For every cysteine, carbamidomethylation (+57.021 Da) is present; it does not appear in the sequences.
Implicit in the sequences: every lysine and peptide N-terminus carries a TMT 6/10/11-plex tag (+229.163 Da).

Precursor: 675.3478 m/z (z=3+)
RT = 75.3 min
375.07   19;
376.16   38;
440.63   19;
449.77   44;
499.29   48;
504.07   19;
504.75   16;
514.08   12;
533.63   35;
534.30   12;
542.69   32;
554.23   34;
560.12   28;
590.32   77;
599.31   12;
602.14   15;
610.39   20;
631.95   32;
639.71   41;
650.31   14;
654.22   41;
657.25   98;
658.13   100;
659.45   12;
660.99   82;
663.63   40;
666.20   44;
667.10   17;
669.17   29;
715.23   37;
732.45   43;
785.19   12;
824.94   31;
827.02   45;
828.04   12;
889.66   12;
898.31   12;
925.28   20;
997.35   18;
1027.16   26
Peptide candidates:
- QAVQELVSLCYEEAR	secure, 99%
Molecular formula: C84[13C]4H143N22[15N]O29S
Monoisotopic mass: 2023.0247 Da
Precursor mass error: -1.6 ppm
Cleavages seen: 6 of 14
Protein: Alpha-N-acetylglucosaminidase (Naglu, O88325)
Protein positions: 564-578
Taxon: Mus musculus
Neutral mass: 2023.022 Da
Peak identities: 375.07 (y_3); 504.07 (y_4); 514.08 (y_8 2+); 499.29 (b_7 2+); 542.69 (b_8 2+); 599.31 (b_9 2+); 925.28 (b_14 2+); 650.31 (y_5-NH3); 590.32 (b_9-H2O 2+)

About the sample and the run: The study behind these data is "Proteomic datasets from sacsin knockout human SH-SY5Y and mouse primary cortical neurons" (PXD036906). The analysed material came from Mus musculus. The protein sample was treated with trypsin for digestion. Fragmentation used: CID. Fragment tolerance: 0.5 m/z.